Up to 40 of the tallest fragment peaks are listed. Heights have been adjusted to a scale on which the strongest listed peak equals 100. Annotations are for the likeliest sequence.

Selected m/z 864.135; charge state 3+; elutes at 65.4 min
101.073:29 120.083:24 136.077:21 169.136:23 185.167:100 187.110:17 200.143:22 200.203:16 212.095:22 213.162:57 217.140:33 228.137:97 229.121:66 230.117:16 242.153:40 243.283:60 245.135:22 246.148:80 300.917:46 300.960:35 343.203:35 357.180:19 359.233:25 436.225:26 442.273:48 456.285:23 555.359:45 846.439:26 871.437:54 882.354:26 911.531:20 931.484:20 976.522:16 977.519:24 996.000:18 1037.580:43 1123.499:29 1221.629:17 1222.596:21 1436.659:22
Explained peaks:
246.148  y2 +NL
359.233  y3 +I
213.162  b2 +LV
442.273  b5 +SAA
555.359  b6 +I
911.531  b9 +LNE
931.484  b18++
996.000  b19++ +E
228.137  y2-H2O
229.121  y2-NH3
1221.629  b23-NH3++
185.167  a2
230.117  internal-SAA
343.203  internal-SAAI
357.180  internal-LNE
101.073  imm. Q
Proposed sequence: LVSAAILNEVVGSDHC(+57.02)PVELQINL - probable
Modifications: carbamidomethylation on C16
Calculated monoisotopic mass: 2589.3472 Da
Matched intensity: 50%
Cleavages seen: 8 of 23
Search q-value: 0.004
Stretches of unproven order: L1-V2, S3-A5, L7-E9, V10-V18, L20-Q21, N23-L24

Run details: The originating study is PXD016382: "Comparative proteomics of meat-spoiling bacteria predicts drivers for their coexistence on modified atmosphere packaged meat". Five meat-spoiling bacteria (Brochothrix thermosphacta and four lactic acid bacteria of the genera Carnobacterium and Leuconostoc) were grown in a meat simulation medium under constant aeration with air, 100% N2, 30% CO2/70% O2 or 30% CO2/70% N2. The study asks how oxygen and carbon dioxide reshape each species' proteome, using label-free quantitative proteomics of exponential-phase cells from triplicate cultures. Recorded for this sample: material: bacterial cells; medium: meat simulation medium; time: exponential growth phase. The protease here was trypsin. Note that the data were acquired on Q Exactive HF-X with HCD fragmentation.